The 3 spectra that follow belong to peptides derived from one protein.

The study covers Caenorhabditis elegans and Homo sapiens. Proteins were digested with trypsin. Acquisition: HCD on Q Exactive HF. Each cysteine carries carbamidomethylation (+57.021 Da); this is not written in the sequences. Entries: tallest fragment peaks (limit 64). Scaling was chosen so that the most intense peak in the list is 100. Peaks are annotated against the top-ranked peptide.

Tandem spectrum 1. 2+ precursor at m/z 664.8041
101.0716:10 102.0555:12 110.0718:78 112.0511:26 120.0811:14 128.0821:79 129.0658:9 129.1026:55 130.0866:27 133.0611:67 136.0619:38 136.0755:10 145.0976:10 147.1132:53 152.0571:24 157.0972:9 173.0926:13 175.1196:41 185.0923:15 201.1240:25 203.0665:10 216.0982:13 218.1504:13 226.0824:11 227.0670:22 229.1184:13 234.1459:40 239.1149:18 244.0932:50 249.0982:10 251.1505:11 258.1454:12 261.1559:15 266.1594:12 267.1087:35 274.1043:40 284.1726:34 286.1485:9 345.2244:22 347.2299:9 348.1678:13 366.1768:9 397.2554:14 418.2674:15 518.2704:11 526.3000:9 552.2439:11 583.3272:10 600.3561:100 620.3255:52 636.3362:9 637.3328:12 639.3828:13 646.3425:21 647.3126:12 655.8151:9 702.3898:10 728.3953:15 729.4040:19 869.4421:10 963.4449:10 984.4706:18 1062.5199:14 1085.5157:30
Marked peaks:
y1 147.1132
y2 284.1726
y3 397.2554
y4 526.3000
y5 639.3828
y7 869.4421
y8 984.4706
y9 1085.5157
b2 244.0932
y1-H2O 129.1026
y1-NH3 130.0866
y2-H2O 266.1594
b2-H2O 226.0824
b2-NH3 227.0670
a2 216.0982
Imm-Q 101.0716
Imm-E 102.0555
Imm-H 110.0718
Peptide matches:
- DQTDDDLELHK: firm, 99%

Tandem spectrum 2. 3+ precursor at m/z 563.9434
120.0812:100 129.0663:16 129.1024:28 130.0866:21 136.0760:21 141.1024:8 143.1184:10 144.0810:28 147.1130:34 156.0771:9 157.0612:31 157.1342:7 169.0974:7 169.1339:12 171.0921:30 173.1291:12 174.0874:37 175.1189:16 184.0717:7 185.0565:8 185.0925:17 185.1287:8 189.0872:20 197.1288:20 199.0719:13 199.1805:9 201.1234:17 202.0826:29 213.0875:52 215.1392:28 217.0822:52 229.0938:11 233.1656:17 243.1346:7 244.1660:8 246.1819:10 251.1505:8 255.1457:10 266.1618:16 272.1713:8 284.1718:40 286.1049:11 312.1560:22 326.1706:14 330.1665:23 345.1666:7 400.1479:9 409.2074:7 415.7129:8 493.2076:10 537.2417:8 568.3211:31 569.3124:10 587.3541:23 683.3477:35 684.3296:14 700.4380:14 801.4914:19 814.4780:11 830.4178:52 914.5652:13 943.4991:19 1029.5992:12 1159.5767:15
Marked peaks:
y1 147.1130
y2 284.1718
y5 568.3211
y6 683.3477
y7 830.4178
y7(2+) 415.7129
y8 943.4991
y10 1159.5767
b2 202.0826
y1-H2O 129.1024
y1-NH3 130.0866
y2-H2O 266.1618
b2-H2O 184.0717
b2-NH3 185.0565
b4-H2O 400.1479
a2 174.0874
internal SEI-H2O 312.1560
internal SEI 330.1665
Imm-F 120.0812
Peptide matches:
- NSSEISEIFDGNLHK: firm, 99%

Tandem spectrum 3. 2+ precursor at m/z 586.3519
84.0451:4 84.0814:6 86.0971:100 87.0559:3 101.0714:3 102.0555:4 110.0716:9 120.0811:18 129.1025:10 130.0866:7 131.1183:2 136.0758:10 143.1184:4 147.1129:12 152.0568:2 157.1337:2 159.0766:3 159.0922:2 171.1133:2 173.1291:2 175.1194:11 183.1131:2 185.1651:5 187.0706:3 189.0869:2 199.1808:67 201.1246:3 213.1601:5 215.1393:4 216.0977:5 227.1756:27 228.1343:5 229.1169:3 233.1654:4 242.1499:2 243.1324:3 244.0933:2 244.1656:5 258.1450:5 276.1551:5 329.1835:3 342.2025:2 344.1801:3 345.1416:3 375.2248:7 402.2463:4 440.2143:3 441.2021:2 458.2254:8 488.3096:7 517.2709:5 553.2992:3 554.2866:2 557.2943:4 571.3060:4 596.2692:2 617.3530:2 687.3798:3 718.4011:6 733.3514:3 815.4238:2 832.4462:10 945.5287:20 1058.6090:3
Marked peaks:
y1 147.1129
y2 276.1551
y3 375.2248
y4 488.3096
y5 617.3530
y6 718.4011
y7 832.4462
y8 945.5287
y9 1058.6090
b2 227.1756
y1-H2O 129.1025
y1-NH3 130.0866
y2-H2O 258.1450
y7-NH3 815.4238
a2 199.1808
internal LV-CO 185.1651
internal VE-CO 201.1246
internal LV 213.1601
internal EL-CO 215.1393
internal NT 216.0977
internal LN 228.1343
internal VE 229.1169
internal EL 243.1324
internal LNT 329.1835
internal ELV 342.2025
internal TEL 344.1801
internal NTE 345.1416
internal LNTE 458.2254
Imm-E-H2O 84.0451
Imm-K-NH3 84.0814
Imm-L/I 86.0971
Imm-N 87.0559
Imm-E 102.0555
Peptide matches:
- IILNTELVEK: firm, 99%

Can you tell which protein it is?
Nuclear export mediator factor NEMF (CELE_Y82E9BR.18, Q9BKR5, Caenorhabditis elegans).

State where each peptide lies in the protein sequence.
NSSEISEIFDGNLHK (220-234), IILNTELVEK (353-362), DQTDDDLELHK (753-763).

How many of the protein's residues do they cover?
Residue count: 36 covered of 921 total (4%).